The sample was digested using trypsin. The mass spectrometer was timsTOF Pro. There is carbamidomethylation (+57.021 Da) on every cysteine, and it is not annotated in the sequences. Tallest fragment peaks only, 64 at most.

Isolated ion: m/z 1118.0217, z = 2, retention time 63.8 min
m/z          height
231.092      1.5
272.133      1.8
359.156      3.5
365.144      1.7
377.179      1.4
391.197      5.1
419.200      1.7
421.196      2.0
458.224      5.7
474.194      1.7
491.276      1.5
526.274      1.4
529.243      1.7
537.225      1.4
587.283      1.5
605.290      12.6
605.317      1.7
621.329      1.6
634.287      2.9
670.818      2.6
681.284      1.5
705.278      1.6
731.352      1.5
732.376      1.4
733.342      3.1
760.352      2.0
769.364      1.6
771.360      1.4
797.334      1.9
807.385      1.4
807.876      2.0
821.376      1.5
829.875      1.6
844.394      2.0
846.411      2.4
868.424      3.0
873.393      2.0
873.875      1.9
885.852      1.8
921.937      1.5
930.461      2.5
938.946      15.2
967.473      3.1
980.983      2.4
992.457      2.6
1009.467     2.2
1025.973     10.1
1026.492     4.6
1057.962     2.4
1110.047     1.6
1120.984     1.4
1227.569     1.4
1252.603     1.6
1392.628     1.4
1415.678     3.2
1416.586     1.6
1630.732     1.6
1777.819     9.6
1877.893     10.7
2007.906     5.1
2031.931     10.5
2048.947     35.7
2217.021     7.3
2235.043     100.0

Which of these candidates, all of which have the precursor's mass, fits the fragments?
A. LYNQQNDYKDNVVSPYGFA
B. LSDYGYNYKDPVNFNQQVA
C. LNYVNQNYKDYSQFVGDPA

Best fit: C
Matched ions (b and y): 1 for A, 0 for B and 17 for C.

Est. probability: 99%
Matched peaks:
359.156 → y4
377.179 → int. NYV
391.197 → b3
458.224 → y5
587.283 → b5-17
605.290 → y6
732.376 → b6
733.342 → y7
846.411 → b7
873.393 → y15^2+
938.946 → b15^2+
967.473 → b16^2+
992.457 → b8-17
1009.467 → b8
1252.603 → b10
1415.678 → b11
1630.732 → b13
1777.819 → b14
2007.906 → y17
2031.931 → b17-17
2048.947 → b17
2235.043 → precursor